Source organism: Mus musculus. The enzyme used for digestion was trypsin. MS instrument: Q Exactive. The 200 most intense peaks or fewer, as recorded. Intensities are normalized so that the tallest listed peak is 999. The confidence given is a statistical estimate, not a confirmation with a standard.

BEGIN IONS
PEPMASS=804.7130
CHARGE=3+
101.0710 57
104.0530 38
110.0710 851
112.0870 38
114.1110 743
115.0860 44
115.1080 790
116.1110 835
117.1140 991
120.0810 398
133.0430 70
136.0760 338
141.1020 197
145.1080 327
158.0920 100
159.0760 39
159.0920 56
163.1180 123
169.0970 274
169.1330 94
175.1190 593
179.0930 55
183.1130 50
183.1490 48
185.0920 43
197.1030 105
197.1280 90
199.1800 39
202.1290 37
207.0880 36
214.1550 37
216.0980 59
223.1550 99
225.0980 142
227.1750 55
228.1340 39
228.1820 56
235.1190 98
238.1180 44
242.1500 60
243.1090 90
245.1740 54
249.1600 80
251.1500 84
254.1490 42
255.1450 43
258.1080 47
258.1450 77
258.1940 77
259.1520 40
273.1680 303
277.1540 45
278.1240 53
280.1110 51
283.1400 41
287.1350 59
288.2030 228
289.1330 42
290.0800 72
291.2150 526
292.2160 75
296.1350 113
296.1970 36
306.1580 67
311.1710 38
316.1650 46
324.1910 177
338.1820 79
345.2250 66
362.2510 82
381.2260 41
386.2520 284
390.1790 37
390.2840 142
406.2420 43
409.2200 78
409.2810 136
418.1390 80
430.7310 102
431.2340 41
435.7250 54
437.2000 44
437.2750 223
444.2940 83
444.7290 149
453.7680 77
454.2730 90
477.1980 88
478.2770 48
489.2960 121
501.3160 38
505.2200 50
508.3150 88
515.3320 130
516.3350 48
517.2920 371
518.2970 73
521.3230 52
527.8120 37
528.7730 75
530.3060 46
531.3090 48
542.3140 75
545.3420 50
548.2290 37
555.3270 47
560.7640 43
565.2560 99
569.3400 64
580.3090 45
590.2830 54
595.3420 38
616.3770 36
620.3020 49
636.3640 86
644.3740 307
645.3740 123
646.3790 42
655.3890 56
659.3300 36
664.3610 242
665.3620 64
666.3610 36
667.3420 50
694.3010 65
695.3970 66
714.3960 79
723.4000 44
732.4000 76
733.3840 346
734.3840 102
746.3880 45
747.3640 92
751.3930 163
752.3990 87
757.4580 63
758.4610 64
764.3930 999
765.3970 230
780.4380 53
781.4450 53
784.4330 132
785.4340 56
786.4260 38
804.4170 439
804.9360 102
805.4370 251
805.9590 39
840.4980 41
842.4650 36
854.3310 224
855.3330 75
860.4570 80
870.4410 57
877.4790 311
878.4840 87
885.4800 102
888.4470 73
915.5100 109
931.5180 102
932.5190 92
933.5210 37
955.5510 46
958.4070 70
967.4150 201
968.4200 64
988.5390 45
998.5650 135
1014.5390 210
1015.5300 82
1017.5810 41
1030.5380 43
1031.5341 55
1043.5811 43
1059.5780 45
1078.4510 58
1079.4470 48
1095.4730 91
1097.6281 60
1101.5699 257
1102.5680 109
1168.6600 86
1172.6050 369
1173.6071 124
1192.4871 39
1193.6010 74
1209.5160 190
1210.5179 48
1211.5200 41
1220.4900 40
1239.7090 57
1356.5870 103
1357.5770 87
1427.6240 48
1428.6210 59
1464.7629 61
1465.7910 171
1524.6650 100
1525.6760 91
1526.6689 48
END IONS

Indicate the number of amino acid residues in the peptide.
Length: 18 residues.

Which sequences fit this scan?
(itraq4)-QLMFSHPAFNQLC(cam)EQMMR (99%)

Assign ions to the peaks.
101.0710 Q immonium
104.0530 M immonium
110.0710 H immonium
112.0870 R-NH3 immonium
114.1110 reporter
115.1080 reporter
116.1110 reporter
117.1140 reporter
120.0810 F immonium
133.0430 C(cam) immonium
145.1080 cleaved tag
158.0920 y1-NH3
175.1190 y1
245.1740 a1
273.1680 b1
289.1330 y2-NH3
306.1580 y2
316.1650 int PAF
386.2520 b2
390.1790 int FNQ
418.1390 int C(cam)EQ
435.7250 b6-H2O²⁺
437.2000 y3
444.7290 b6²⁺
489.2960 a3
517.2920 b3
518.2970 b3 iso1
528.7730 b8²⁺
548.2290 y4-NH3
565.2560 y4
636.3640 a4
659.3300 b10²⁺
664.3610 b4
665.3620 b4 iso1
666.3610 b4 iso2
694.3010 y5
723.4000 a5
733.3840 b5-H2O
734.3840 b5-H2O iso1
751.3930 b5
752.3990 b5 iso1
854.3310 y6
855.3330 y6 iso1
860.4570 a6
870.4410 b6-H2O
888.4470 b6
967.4150 y7
968.4200 y7 iso1
1078.4510 y8-NH3
1079.4470 y8-NH3 iso1
1095.4730 y8
1192.4871 y9-NH3
1209.5160 y9
1210.5179 y9 iso1
1211.5200 y9 iso2
1356.5870 y10
1427.6240 y11
1428.6210 y11 iso1
1524.6650 y12
1525.6760 y12 iso1
1526.6689 y12 iso2

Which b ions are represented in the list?
b1, b2, b3, b4, b5, b6, b8 and b10.

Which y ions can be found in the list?
y1, y2, y3, y4, y5, y6, y7, y8, y9, y10, y11 and y12.

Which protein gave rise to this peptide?
FAST kinase domain-containing protein 2, mitochondrial (Fastkd2, Q922E6), residues 191 to 208; the same sequence is also encoded elsewhere (other genes: 1).

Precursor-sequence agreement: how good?
Calculated m/z 804.7116 implies an error of +1.8 ppm.